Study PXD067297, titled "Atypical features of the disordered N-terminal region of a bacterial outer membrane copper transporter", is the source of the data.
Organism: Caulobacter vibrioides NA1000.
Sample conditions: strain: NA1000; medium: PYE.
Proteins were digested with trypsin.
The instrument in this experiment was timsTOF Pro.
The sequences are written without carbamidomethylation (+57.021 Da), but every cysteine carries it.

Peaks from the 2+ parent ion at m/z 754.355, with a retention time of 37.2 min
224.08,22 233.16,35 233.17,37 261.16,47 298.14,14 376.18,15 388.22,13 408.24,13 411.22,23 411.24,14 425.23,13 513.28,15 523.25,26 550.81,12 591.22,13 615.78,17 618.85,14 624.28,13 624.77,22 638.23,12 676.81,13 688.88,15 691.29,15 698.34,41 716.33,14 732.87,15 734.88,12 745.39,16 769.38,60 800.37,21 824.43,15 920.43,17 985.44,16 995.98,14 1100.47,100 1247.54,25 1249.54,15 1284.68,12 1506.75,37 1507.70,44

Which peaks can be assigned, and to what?
a(2) 233.17, b(2) 261.16, y(7)-H2O 2+ 376.18, y(3) 411.22, b(4) 523.25, y(11) 2+ 624.28, y(6) 698.34, y(7) 769.38, y(9) 985.44, y(10) 1100.47, y(11) 1247.54, parent 1507.70

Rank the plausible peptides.
* FLFDSEAGETTYK 0.99

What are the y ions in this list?
y3, y6, y7, y9, y10 and y11.

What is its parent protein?
TonB-dependent outer membrane receptor (CCNA_01155, A0A0H3C8S1), residues 517 to 529.